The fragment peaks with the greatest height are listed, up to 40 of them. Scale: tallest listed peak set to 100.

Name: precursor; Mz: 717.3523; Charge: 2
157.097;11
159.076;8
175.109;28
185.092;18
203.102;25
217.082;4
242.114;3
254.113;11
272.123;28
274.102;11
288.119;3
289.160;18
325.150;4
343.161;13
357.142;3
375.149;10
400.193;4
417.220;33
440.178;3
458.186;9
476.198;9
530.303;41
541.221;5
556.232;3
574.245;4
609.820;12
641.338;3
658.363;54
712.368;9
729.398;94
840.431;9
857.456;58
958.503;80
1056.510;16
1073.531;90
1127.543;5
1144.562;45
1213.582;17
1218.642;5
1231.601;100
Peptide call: TTSADTQAQLQNR 99%
Elemental formula: C56H96N20O24; Monoisotopic mass: 1432.6906 Da; Precursor error: -0.4 ppm; Bonds covered: 10 of 12; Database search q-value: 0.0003; Residues whose order the peaks leave open: N12-R13
Peak identities:
289.16 y2 +NR
417.22 y3 +Q
530.30 y4 +L
658.36 y5 +Q
729.40 y6 +A
857.46 y7 +Q
958.50 y8 +T
1073.53 y9 +D
1144.56 y10 +A
1231.60 y11 +S
203.10 b2 +TT
476.20 b5 +SAD
400.19 y3-NH3
641.34 y5-NH3
712.37 y6-NH3
840.43 y7-NH3
1056.51 y9-NH3
1213.58 y11-H2O
185.09 b2-H2O
272.12 b3-H2O
343.16 b4-H2O
458.19 b5-H2O
175.11 a2
159.08 int SA
217.08 int DT
274.10 int SAD
288.12 int ADT
375.15 int TSAD

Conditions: Material from Arabidopsis thaliana was analysed. The peptides come from proteins digested with trypsin.